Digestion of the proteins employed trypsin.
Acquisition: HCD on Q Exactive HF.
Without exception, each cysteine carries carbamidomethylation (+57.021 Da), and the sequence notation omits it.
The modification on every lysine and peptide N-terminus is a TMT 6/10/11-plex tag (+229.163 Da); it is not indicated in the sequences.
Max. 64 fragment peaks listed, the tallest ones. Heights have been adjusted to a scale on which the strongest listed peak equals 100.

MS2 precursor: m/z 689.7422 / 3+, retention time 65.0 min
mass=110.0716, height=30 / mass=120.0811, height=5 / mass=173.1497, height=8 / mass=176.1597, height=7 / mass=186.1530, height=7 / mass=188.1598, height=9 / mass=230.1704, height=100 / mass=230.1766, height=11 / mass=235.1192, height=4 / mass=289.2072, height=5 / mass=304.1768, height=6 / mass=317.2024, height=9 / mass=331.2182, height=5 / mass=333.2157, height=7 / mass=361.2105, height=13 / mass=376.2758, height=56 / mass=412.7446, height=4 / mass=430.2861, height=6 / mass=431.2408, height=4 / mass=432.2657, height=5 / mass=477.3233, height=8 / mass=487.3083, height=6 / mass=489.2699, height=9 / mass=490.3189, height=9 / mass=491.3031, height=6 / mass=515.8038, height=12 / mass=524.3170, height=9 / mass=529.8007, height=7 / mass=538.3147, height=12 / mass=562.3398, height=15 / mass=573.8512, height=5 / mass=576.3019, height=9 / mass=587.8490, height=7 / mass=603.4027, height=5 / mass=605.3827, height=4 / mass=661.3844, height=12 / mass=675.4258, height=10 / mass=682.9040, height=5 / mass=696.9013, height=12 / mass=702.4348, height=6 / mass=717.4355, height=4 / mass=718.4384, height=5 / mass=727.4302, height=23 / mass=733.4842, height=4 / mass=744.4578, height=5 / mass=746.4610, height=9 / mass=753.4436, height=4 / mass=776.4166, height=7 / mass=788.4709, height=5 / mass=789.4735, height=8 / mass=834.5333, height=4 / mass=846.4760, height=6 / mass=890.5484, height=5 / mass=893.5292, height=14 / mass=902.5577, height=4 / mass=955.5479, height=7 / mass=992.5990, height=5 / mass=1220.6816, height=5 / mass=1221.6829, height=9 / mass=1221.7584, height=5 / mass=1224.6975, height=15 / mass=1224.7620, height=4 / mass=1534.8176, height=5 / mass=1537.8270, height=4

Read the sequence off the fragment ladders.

The precursor at m/z 689.7422 with charge 3+ has a neutral mass of 2066.205 Da.

Start at 19.018 (water plus a proton) and follow the y series from the C-terminus:
y1 376.2758: +357.2580 = K(+229.16)
y2 491.3031: +115.0273 = D
y3 562.3398: +71.0367 = A
y4 675.4258: +113.0860 = L/I
y5 746.4610: +71.0352 = A
y6 893.5292: +147.0682 = F
y7 992.5990: +99.0698 = V
Step from the final y ion to the whole peptide (MH+): 1074.61 = unidentified residues

We read the b series from the N-terminus, starting from a proton (1.007):
b1 317.2024: +316.1951 = S with the terminal +229.16
b2 430.2861: +113.0837 = L/I
b3 487.3083: +57.0222 = G
b5 744.4578: +257.1495 = a gap that fits R + T (order open)

b 744.4578 plus y 992.5990 differs from the neutral mass plus two protons by 331.16 = unidentified residues

From these steps alone: SLG[gap 257.1495][gap 331.16]VFALADK. Leu and Ile weigh the same, so both are written L.

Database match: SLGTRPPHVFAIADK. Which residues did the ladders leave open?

- TR: calculated 257.149, observed 257.1495
- PPH: calculated 331.164, observed 331.16
Calculated mass 2066.204 Da; observed 2066.205 Da.

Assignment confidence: 0.99
Peaks accounted for: imm(H) 110.07 | imm(F) 120.08 | intact tag 230.17 | int PH 235.12 | a1 289.21 | b1 317.20 | y1 376.28 | b6-NH3++ 412.74 | b2 430.29 | int PPHV 431.24 | b3 487.31 | y2 491.30 | b8-NH3++ 529.80 | b8++ 538.31 | y3 562.34 | b9++ 587.85 | b10++ 661.38 | y4 675.43 | b11++ 696.90 | b5-NH3 727.43 | b5 744.46 | y5 746.46 | b12++ 753.44 | b14++ 846.48 | y6 893.53 | y7 992.60